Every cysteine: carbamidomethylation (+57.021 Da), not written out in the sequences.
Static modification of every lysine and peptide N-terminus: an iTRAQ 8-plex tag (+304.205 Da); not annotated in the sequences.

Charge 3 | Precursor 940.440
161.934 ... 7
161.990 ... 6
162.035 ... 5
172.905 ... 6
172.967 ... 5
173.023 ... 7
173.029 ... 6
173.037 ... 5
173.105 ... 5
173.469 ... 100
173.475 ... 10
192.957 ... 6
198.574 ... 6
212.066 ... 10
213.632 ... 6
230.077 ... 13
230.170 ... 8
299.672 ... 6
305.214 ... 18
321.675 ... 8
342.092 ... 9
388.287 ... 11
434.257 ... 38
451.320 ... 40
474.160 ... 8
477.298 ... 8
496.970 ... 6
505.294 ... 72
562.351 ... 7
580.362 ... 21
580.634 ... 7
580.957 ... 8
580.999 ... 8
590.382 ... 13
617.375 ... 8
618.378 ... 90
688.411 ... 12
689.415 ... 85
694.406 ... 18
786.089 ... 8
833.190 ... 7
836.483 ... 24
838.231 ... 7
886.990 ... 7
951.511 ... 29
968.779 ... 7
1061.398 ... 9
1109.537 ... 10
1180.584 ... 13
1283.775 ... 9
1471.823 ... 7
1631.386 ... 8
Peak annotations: 451.320 (y1); 580.362 (y2); 694.406 (y3); 1109.537 (y7); 434.257 (b1); 505.294 (b2); 618.378 (b3); 689.415 (b4); 836.483 (b5); 951.511 (b6); 1180.584 (b8); 562.351 (y2-H2O); 477.298 (a2); 590.382 (a3); 230.077 (internal DN); 305.214 (intact tag)
Best match: EALAFDNDESDAQDDANNEK 99%
Modified residues: only the fixed ones | Molecular formula: C102[13C]14H179N31[15N]2O48 | Theoretical neutral mass: 2818.2991 Da | From protein: Protein transport protein SEC31 (SEC31, P38968) | Position in protein: 464-483 | Protein's organism: Saccharomyces cerevisiae | Neutral mass: 2818.298 Da

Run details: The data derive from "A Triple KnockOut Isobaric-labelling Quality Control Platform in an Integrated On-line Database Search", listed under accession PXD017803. Derived from Saccharomyces cerevisiae. Protease for the digest: trypsin. Fragmented by HCD.